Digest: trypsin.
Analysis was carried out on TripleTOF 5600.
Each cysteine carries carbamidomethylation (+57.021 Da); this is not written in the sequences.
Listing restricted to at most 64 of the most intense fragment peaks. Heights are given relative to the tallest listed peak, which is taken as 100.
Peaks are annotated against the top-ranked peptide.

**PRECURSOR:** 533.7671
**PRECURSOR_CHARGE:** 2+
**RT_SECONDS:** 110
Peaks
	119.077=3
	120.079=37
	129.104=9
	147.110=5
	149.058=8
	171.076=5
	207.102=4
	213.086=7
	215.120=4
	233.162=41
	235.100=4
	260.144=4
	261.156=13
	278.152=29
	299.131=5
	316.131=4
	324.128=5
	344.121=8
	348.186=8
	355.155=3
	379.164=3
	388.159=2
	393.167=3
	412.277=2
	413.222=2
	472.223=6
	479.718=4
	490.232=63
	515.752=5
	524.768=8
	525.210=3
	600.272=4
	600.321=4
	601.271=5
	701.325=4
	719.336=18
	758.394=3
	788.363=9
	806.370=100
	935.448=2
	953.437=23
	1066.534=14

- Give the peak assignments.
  [(147.11, "y1"), (278.15, "y2"), (490.23, "y4"), (719.34, "y6"), (806.37, "y7"), (953.44, "y8"), (261.16, "b2"), (348.19, "b3"), (260.14, "y2-H2O"), (472.22, "y4-H2O"), (600.27, "y5-H2O"), (601.27, "y5-NH3"), (701.33, "y6-H2O"), (788.36, "y7-H2O"), (233.16, "a2"), (524.77, "prec-H2O^2"), (213.09, "int(PD)"), (120.08, "immonium F")]

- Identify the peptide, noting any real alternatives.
  LFSTQPDMK
ID confidence: 0.99

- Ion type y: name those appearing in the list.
  y1, y2, y4, y6, y7 and y8.

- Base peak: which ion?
  The signal at m/z 806.370 is annotated y7: the last 7 residues (STQPDMK), charge 1+.

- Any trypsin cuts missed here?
  The peptide contains none.

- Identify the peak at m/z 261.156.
  Peak at m/z 261.156, assigned b2: the first 2 residues (LF), charge 1+.